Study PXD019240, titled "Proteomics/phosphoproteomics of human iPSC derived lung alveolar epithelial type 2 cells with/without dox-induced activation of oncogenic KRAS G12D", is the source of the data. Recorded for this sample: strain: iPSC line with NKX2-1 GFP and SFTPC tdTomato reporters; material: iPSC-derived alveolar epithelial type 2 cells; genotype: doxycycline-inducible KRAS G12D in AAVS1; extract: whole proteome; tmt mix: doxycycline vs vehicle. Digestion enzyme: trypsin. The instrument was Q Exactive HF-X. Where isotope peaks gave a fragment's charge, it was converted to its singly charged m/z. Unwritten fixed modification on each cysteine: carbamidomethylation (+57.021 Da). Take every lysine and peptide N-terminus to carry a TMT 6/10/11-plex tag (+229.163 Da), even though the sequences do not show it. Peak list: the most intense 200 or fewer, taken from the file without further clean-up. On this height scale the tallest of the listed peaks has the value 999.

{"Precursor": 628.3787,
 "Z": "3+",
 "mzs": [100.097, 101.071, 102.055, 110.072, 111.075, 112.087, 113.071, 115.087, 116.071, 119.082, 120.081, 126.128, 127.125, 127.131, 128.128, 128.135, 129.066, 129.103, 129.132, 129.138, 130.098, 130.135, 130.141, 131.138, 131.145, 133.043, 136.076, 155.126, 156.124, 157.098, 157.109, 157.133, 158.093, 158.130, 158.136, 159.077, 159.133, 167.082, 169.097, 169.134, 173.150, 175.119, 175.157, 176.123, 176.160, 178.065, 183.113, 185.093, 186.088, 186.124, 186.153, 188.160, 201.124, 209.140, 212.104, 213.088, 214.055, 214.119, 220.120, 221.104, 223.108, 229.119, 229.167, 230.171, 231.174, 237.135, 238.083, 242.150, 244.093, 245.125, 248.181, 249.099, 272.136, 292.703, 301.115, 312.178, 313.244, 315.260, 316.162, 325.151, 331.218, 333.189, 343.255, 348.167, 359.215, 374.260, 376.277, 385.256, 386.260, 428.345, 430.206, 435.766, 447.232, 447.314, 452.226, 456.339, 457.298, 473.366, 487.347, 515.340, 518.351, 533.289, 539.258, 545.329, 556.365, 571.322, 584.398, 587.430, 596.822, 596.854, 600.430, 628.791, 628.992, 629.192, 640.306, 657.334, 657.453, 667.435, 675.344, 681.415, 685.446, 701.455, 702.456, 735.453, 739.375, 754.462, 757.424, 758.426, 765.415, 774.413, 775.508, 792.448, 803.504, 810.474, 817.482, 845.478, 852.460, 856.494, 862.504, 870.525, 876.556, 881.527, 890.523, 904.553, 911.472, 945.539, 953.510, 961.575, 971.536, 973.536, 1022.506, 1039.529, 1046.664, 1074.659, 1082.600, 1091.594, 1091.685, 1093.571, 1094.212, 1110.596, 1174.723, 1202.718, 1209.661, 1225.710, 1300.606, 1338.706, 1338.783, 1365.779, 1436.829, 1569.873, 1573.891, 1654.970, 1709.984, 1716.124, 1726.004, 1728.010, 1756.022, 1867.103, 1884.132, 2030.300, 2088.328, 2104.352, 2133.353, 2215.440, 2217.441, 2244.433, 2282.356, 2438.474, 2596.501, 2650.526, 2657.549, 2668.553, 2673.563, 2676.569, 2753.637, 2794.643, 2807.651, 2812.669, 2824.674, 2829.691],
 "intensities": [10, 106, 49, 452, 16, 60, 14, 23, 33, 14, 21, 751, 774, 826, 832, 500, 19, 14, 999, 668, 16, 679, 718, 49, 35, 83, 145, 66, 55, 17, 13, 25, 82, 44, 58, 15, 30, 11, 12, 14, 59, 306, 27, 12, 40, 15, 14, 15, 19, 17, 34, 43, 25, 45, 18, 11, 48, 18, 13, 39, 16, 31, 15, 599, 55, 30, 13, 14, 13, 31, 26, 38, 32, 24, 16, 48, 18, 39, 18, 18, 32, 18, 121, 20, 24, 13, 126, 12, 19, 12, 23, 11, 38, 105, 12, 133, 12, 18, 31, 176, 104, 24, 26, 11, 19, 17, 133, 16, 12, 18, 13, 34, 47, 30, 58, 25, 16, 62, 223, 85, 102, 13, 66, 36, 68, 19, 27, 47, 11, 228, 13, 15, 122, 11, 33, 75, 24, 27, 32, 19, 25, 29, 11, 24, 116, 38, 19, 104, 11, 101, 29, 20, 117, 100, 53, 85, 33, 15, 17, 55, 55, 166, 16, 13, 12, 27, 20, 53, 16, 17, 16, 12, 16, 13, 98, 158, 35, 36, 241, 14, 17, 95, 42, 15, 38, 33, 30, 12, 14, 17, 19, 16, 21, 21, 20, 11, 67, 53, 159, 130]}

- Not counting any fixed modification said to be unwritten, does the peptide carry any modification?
  Negative.

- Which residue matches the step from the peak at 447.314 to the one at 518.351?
  Gap: 71.037 | Match: alanine (A) | Residue mass: 71.037

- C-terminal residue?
  It is lysine (K).

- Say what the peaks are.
  y1 376.277, y2 447.314, y3 518.351, y4 681.415, b1 359.215, b3 803.504, b4 904.553, b5 961.575, b6 1074.659, b7 1202.718, b8 1365.779, b9 1436.829, y5-NH3 792.448, a1 331.218, a3 775.508, a4 876.556, a6 1046.664, a7 1174.723, immonium Q 101.071, immonium E 102.055, immonium Y 136.076, cleaved tag 230.171, reporter ion 126.128, reporter ion 127.125, reporter ion 127.131, reporter ion 128.128, reporter ion 128.135, reporter ion 129.132, reporter ion 129.138, reporter ion 130.135, reporter ion 130.141, reporter ion 131.138, reporter ion 131.145, cleaved tag iso1 231.174

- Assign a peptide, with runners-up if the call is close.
  EKSTGLQYAAK
Posterior probability: 99%

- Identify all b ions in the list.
  b1, b3, b4, b5, b6, b7, b8 and b9.

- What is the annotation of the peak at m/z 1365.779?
  The peak at m/z 1365.779 belongs to b8, i.e. the first 8 residues (EKSTGLQY), charge 1+.

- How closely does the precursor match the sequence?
  The m/z should be 628.3784 in theory, so the error is +0.5 ppm.

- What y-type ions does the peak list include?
  y1, y2, y3 and y4.